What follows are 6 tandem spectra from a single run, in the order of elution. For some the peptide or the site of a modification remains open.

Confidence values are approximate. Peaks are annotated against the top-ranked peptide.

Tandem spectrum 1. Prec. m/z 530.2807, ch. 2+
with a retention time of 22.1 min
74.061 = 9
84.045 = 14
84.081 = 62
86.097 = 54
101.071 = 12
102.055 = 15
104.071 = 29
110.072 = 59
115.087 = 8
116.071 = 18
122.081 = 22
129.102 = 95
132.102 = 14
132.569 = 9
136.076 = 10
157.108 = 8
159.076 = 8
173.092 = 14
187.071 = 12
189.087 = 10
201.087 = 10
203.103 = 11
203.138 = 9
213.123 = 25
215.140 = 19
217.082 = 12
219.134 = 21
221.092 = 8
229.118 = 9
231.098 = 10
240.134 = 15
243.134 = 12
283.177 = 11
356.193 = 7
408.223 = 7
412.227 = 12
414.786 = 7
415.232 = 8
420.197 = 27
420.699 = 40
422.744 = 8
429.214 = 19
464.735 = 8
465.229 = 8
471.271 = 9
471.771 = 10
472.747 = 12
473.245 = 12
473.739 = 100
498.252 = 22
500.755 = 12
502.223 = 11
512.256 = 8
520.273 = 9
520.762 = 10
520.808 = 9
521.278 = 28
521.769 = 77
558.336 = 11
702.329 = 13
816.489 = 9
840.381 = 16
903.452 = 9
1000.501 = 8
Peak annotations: y1 +L (132.102), y2 +A (203.138), y5 +QAR (558.336), y8 +ESE (903.452), b4 (502.223), b7++ +QAR (429.214), b8++ +A (464.735), b7-NH3++ (420.699), p-H2O++ (521.278), p-NH3++ (521.769), Imm-E-H2O (84.045), Imm-L/I (86.097), Imm-Q (101.071), Imm-E (102.055)
Best candidate: RESEQARAL
Confidence in the match: leaning
Other contenders: SERERAQAL - doubtful

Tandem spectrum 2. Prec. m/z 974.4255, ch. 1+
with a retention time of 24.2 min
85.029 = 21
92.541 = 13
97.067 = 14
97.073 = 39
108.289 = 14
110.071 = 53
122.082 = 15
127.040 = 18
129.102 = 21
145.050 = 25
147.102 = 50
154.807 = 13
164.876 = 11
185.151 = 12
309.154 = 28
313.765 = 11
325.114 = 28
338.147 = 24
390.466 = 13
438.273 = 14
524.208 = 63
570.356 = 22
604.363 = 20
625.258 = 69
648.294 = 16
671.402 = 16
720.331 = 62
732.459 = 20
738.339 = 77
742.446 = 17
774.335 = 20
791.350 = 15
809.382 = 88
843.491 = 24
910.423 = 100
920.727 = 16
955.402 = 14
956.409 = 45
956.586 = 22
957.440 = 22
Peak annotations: y7 (774.335), b3 +AEH (338.147), b5 +GE (524.208), b6 +T (625.258), b7 +L (738.339), b8 +A (809.382), b7-H2O (720.331), p-CH4SO (910.423), p-H2O (956.409), Imm-H (110.071)
Best candidate: AEHGETLAM[Oxidation]
Confidence in the match: confident
Other contenders: nothing close

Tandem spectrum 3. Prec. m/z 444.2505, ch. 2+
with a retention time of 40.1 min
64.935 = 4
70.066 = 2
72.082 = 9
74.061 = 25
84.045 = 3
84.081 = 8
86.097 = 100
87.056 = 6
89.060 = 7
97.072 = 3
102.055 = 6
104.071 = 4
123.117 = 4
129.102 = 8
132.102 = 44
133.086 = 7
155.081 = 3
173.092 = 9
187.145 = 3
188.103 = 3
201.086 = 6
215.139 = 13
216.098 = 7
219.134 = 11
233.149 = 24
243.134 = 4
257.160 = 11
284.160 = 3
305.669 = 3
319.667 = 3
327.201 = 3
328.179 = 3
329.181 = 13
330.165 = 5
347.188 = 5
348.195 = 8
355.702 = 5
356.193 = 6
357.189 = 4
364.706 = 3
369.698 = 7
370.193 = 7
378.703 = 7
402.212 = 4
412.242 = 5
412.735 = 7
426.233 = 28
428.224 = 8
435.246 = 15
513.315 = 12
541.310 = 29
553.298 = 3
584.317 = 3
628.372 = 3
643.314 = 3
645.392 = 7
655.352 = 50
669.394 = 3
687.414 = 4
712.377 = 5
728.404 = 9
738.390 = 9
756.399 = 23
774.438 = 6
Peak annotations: y1 +L (132.102), y2 +T (233.149), y6 (687.414), b2 +AE (201.086), b3 +R (357.189), b4 +A (428.224), b5 +I (541.310), b6 +N (655.352), b6++ (328.179), b7 +T (756.399), b7++ (378.703), y2-H2O (215.139), y3-H2O (329.181), y3-NH3 (330.165), b6-NH3++ (319.667), b7-H2O (738.390), b7-H2O++ (369.698), b7-NH3++ (370.193), a2 (173.092), a5 (513.315), a7 (728.404), p-H2O++ (435.246), internal NT-CO (188.103), internal NT (216.098), Imm-T (74.061), Imm-E-H2O (84.045), Imm-L/I (86.097), Imm-N (87.056), Imm-E (102.055)
Best candidate: AERAINTL
Confidence in the match: confident
Other contenders: nothing close

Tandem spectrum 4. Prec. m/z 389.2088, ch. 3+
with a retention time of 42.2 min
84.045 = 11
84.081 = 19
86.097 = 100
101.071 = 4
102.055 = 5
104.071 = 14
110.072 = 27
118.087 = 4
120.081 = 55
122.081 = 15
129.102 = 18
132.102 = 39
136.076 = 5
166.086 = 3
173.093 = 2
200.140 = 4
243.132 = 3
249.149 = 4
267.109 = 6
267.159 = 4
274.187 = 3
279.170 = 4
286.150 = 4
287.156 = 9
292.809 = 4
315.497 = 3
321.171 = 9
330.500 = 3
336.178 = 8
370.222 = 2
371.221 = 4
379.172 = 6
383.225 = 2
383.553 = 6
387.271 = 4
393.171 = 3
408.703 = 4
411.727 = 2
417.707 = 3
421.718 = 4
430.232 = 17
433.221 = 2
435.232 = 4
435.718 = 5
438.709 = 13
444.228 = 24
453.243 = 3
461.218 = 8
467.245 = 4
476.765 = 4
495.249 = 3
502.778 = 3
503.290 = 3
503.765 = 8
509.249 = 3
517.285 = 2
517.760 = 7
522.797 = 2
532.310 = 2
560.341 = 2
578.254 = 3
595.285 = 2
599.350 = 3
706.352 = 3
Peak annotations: y1 +L (132.102), y2 +F (279.170), b2 +HE (267.109), b7++ (444.228), b8++ +F (517.760), b6-NH3++ (379.172), b7-NH3++ (435.718), b8-NH3++ (509.249), Imm-E-H2O (84.045), Imm-K-NH3 (84.081), Imm-L/I (86.097), Imm-Q (101.071), Imm-E (102.055), Imm-H (110.072), Imm-F (120.081)
Best candidate: HEKQHNIFL
Confidence in the match: leaning
Other contenders: nothing close

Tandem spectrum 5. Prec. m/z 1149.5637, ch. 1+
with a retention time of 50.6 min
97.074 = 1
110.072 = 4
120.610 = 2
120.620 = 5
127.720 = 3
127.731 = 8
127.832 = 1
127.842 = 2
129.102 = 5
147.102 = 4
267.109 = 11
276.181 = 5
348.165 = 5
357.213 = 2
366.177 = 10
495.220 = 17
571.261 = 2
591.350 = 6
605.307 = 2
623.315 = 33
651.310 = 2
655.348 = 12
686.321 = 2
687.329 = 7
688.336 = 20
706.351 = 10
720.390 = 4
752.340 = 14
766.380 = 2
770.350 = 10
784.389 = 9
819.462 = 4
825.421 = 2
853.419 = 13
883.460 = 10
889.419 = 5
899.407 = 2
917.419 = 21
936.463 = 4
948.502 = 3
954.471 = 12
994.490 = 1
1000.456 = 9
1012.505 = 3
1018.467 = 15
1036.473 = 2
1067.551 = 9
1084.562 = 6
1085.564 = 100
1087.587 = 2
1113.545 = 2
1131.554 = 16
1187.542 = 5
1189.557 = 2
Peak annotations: y5 (655.348), y6 +E (784.389), y7 +V (883.460), y8 +E (1012.505), b2 +HE (267.109), b3 +V (366.177), b4 +E (495.220), b5 +K (623.315), b6 +M[Oxidation] (770.350), b7 +F (917.419), b8 +T (1018.467), y5-CH4SO (591.350), y6-CH4SO (720.390), y6-H2O (766.380), y7-CH4SO (819.462), y8-CH4SO (948.502), y8-H2O (994.490), b5-H2O (605.307), b6-CH4SO (706.351), b6-H2O (752.340), b7-CH4SO (853.419), b7-H2O (899.407), b8-CH4SO (954.471), b8-H2O (1000.456), a7 (889.419), p-CH4SO (1085.564), p-H2O (1131.554), internal VEK (357.213), Imm-H (110.072)
Best candidate: HEVEKM[Oxidation]FTL
Confidence in the match: confident
Other contenders: nothing close

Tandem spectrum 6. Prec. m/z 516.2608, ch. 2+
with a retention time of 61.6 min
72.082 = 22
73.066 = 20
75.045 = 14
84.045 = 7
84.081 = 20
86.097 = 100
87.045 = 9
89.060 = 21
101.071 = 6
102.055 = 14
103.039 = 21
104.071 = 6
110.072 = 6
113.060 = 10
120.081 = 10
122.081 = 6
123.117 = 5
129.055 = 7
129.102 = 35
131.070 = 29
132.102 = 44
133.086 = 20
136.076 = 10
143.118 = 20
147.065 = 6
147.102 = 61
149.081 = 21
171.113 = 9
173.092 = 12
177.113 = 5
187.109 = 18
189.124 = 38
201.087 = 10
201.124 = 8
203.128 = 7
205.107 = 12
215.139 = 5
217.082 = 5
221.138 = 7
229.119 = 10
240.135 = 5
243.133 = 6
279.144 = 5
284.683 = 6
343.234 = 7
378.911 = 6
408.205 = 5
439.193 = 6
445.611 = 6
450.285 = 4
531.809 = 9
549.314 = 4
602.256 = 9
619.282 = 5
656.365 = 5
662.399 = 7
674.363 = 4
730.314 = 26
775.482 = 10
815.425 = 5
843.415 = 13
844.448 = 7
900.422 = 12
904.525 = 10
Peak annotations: y1 +L (132.102), y2 +G (189.124), b2 +AE (201.087), b4 +TH (439.193), b5 +Y (602.256), b6 +Q (730.314), b8 +LG (900.422), y2-H2O (171.113), a2 (173.092), Imm-E-H2O (84.045), Imm-L/I (86.097), Imm-Q (101.071), Imm-E (102.055), Imm-H (110.072), Imm-Y (136.076)
Best candidate: AETHYQLGL
Confidence in the match: confident
Other contenders: nothing close

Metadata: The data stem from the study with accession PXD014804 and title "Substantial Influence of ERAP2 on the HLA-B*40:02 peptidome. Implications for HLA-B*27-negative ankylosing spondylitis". The sample under study is from Homo sapiens. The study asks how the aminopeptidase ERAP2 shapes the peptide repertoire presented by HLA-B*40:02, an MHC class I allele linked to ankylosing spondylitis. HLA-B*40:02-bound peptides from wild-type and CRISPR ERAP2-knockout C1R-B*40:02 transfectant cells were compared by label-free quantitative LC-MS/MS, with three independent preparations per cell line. Sample details: strain: HMy2.C1R transfected with HLA-B*40:02; material: B lymphoblastoid cells; extract: HLA class I-bound peptides (W6/32 immunoaffinity, acid elution). Measurement was carried out with no protease digestion. These are HCD spectra acquired on Q Exactive.